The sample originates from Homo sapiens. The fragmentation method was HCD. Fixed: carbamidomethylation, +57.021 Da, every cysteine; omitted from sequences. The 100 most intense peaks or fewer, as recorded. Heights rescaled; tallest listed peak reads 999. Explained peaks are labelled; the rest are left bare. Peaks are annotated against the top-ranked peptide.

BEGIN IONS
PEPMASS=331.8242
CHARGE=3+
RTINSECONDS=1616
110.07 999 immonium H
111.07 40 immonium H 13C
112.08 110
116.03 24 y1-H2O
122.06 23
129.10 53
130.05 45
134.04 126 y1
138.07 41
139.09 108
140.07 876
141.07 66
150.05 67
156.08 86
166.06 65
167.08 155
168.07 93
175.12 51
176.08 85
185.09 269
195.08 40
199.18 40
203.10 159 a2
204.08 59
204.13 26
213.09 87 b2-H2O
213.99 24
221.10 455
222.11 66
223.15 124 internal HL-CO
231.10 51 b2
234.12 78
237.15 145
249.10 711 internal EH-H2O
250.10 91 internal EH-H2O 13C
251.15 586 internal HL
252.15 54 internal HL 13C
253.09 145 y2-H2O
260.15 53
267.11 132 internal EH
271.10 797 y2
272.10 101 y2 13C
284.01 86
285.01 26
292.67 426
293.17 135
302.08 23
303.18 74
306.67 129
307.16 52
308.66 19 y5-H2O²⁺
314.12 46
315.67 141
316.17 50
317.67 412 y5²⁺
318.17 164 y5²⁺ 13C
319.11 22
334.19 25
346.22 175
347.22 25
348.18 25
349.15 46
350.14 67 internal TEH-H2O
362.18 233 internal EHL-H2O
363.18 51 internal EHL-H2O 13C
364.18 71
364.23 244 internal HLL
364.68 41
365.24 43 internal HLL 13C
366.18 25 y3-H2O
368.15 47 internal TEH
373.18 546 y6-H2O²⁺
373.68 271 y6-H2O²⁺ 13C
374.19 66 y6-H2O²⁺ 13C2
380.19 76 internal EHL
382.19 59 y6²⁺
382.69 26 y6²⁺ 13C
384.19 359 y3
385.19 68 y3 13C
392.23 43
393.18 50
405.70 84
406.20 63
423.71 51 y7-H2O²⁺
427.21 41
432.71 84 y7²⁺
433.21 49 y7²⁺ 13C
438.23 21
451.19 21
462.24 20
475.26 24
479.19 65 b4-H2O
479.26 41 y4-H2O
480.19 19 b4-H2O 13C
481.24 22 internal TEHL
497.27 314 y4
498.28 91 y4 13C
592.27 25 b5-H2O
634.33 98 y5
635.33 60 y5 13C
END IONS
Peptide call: ETEHLLHD 99%
Mods: none; Molecular formula: C42H64N12O16; Theoretical neutral mass: 992.4563 Da; Intensity explained: 61%; Organism: Homo sapiens